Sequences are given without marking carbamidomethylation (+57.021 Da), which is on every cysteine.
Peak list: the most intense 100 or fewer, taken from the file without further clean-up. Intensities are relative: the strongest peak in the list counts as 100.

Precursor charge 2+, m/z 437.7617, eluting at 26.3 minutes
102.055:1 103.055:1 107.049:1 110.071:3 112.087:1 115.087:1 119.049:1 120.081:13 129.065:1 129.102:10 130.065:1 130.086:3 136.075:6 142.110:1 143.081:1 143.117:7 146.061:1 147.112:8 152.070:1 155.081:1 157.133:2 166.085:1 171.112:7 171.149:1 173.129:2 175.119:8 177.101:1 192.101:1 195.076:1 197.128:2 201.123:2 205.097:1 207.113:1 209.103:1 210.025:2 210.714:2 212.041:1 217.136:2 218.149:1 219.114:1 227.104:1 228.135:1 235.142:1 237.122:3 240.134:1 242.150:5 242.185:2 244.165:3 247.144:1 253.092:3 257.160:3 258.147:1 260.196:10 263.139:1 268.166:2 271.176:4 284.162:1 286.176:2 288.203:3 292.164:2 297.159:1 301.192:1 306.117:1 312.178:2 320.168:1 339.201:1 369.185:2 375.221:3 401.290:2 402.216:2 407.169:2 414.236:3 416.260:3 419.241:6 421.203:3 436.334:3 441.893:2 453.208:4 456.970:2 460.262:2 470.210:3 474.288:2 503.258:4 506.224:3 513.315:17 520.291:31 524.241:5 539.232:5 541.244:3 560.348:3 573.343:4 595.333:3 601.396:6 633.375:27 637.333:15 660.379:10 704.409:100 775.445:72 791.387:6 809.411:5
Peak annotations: 175.119 y1 | 288.203 y2 | 419.241 y3 | 520.291 y4 | 633.375 y5 | 704.409 y6 | 775.445 y7 | 171.112 b2 | 242.150 b3 | 271.176 y2-NH3 | 402.216 y3-NH3 | 503.258 y4-NH3 | 143.117 a2 | 115.087 int(AA-CO) | 143.081 int(AA) | 268.166 int(ALT-H2O) | 286.176 int(ALT) | 112.087 immonium R-NH3
Assignment: VAALTMLR (confident)
PTMs: none | Calculated mass: 873.5106 Da | Intensity explained: 55% | Backbone bonds with an ion: 7 of 7 | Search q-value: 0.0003 | From protein: DNA-directed RNA polymerase I subunit RPA1 (PPAR00522_LOCUS10163, A0A7S0UZU6) | Observed mass: 873.509 Da | Residues whose order the peaks leave open: none

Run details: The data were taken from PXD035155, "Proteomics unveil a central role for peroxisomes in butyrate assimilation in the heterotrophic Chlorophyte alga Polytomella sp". This one is from Polytomella sp. SAG 198.80. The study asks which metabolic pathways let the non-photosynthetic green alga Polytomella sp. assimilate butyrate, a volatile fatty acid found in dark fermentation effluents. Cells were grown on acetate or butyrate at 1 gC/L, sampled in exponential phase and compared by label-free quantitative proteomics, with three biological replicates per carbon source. Recorded for this sample: strain: SAG 198.80; material: cells; medium: HBP medium with butyrate (1 gC/L); time: exponential growth phase. Proteolysis: trypsin. Measurements were performed with Q Exactive HF as the instrument.